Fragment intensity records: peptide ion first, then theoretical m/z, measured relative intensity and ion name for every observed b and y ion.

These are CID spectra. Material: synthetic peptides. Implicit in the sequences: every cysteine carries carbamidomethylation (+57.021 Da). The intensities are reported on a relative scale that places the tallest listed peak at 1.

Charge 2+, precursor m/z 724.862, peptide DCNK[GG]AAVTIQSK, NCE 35
234.145 | 0.07 = y2+
276.065 | 0.06 = b2+
362.203 | 0.16 = y3+
373.724 | 0.01 = y7++
390.108 | 0.03 = b3+
409.243 | 0.01 = y8++
475.287 | 0.17 = y4+
487.722 | 0.01 = b8++
530.311 | 0.04 = y9++
544.264 | 0.01 = b9++
576.335 | 1.00 = y5+
587.333 | 0.23 = y10++
632.246 | 0.26 = b4+
651.809 | 0.05 = b11++
667.348 | 0.36 = y11++
675.404 | 0.39 = y6+
703.283 | 0.28 = b5+
746.441 | 0.53 = y7+
774.320 | 0.15 = b6+
817.478 | 0.67 = y8+
873.388 | 0.44 = b7+
974.436 | 0.07 = b8+
1059.616 | 0.16 = y9+
1087.520 | 0.17 = b9+
1173.659 | 0.09 = y10+
1215.579 | 0.12 = b10+
1302.611 | 0.05 = b11+

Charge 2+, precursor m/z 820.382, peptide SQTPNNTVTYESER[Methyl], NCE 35
317.146 | 0.09 = b3+
318.177 | 0.01 = y2+
405.209 | 0.06 = y3+
449.219 | 0.01 = y7++
534.252 | 0.11 = y4+
642.284 | 0.03 = b6+
662.312 | 1.00 = y11++
697.315 | 0.12 = y5+
712.836 | 0.77 = y12++
743.332 | 0.03 = b7+
776.866 | 0.01 = y13++
798.363 | 0.39 = y6+
842.400 | 0.03 = b8+
897.431 | 0.22 = y7+
943.448 | 0.02 = b9+
998.479 | 0.11 = y8+
1106.511 | 0.03 = b10+
1112.522 | 0.06 = y9+
1226.565 | 0.03 = y10+
1235.554 | 0.03 = b11+
1323.618 | 0.67 = y11+
1424.665 | 0.13 = y12+
1451.629 | 0.01 = b13+

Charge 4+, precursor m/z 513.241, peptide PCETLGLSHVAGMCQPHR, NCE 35
156.593 | 0.02 = y2++
175.119 | 0.15 = y1+
179.768 | 0.02 = y4+++
205.119 | 0.10 = y3++
233.111 | 0.02 = y5+++
258.091 | 0.11 = b2+
269.148 | 0.05 = y4++
276.792 | 0.03 = y6+++
295.799 | 0.02 = y7+++
312.178 | 0.20 = y2+
319.478 | 0.01 = y8+++
349.164 | 0.09 = y5++
352.501 | 0.02 = y9+++
387.133 | 0.09 = b3+
398.187 | 0.16 = y10+++
409.231 | 1.00 = y3+
414.684 | 0.10 = y6++
427.198 | 0.22 = y11+++
443.195 | 0.17 = y7++
464.892 | 0.09 = y12+++
478.713 | 0.32 = y8++
483.899 | 0.26 = y13+++
488.181 | 0.16 = b4+
498.234 | 0.44 = b9++
521.594 | 0.08 = y14+++
528.247 | 0.15 = y9++
537.289 | 0.15 = y4+
547.769 | 0.24 = b10++
555.277 | 0.13 = y15+++
583.287 | 0.29 = b11++
596.777 | 0.06 = y10++
598.291 | 0.19 = y16+++
601.265 | 0.06 = b5+
611.798 | 0.54 = b12++
625.948 | 0.06 = b17+++
640.293 | 0.38 = y11++
651.634 | 0.24 = y17+++
658.286 | 0.11 = b6+
677.318 | 0.38 = b13++
696.835 | 0.09 = y12++
697.320 | 0.16 = y5+
725.346 | 0.21 = y13++
757.333 | 0.11 = b14++
771.371 | 0.03 = b7+
781.888 | 0.04 = y14++
821.363 | 0.06 = b15++
828.360 | 0.02 = y6+
832.411 | 0.09 = y15++
858.403 | 0.04 = b8+
869.889 | 0.03 = b16++
885.382 | 0.04 = y7+
896.933 | 0.01 = y16++
956.419 | 0.03 = y8+
995.461 | 0.01 = b9+

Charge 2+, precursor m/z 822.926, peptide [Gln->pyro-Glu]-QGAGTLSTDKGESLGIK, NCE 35
240.098 | 0.01 = b3+
260.197 | 0.02 = y2+
297.119 | 0.06 = b4+
317.218 | 0.15 = y3+
398.167 | 0.25 = b5+
416.250 | 0.01 = y8++
430.302 | 0.10 = y4+
473.764 | 0.01 = y9++
500.241 | 0.02 = b11++
511.251 | 0.08 = b6+
517.334 | 0.35 = y5+
524.288 | 0.03 = y10++
564.762 | 0.01 = b12++
567.804 | 0.09 = y11++
598.283 | 0.10 = b7+
608.278 | 0.03 = b13++
624.346 | 0.27 = y12++
646.377 | 0.09 = y6+
664.820 | 0.01 = b14++
674.870 | 0.13 = y13++
693.331 | 0.04 = b15++
699.331 | 0.01 = b8+
703.398 | 0.78 = y7+
738.899 | 0.11 = y15++
749.873 | 0.01 = b16++
814.358 | 0.52 = b9+
831.493 | 0.61 = y8+
942.453 | 0.02 = b10+
946.520 | 0.37 = y9+
999.474 | 0.04 = b11+
1047.568 | 0.50 = y10+
1128.517 | 0.28 = b12+
1134.600 | 1.00 = y11+
1215.549 | 0.07 = b13+
1247.684 | 0.19 = y12+
1328.633 | 0.02 = b14+
1348.732 | 0.01 = y13+
1385.654 | 0.08 = b15+
1498.738 | 0.06 = b16+